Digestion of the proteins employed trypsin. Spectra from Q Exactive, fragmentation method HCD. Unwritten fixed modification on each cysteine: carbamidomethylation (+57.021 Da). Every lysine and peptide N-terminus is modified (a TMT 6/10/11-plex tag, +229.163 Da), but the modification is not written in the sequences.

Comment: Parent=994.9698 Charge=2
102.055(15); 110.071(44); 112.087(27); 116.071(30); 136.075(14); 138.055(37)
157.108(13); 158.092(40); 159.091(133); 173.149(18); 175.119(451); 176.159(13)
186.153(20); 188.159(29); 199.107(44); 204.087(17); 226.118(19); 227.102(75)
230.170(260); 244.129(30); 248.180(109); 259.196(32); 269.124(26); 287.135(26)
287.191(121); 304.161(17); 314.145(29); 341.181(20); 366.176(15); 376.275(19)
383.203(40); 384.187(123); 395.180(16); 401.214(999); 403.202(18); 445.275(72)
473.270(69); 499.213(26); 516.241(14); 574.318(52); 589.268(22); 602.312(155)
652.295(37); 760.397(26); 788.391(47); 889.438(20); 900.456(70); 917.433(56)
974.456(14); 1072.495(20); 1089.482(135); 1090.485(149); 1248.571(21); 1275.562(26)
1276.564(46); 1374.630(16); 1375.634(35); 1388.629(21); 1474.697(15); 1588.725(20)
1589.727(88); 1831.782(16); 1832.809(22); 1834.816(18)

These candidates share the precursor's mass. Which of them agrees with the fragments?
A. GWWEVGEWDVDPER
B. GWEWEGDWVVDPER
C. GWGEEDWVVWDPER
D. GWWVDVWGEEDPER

Candidate B. The number of matched b and y ions is 9 for A, 16 for B, 10 for C and 7 for D.

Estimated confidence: very strong, 99%
Interpreted peaks:
175.119 → y1
304.161 → y2
401.214 → y3
516.241 → y4
900.456 → y7
1072.495 → y9
287.191 → b1
473.270 → b2
602.312 → b3
788.391 → b4
917.433 → b5
974.456 → b6
1089.482 → b7
1275.562 → b8
1374.630 → b9
1588.725 → b11
157.108 → y1-H2O
158.092 → y1-NH3
287.135 → y2-NH3
383.203 → y3-H2O
384.187 → y3-NH3
499.213 → y4-NH3
259.196 → a1
445.275 → a2
574.318 → a3
760.397 → a4
889.438 → a5
199.107 → int PE-CO
227.102 → int PE
102.055 → immonium E
112.087 → immonium R-NH3
159.091 → immonium W
230.170 → tag ion
1090.485 → b7 isotope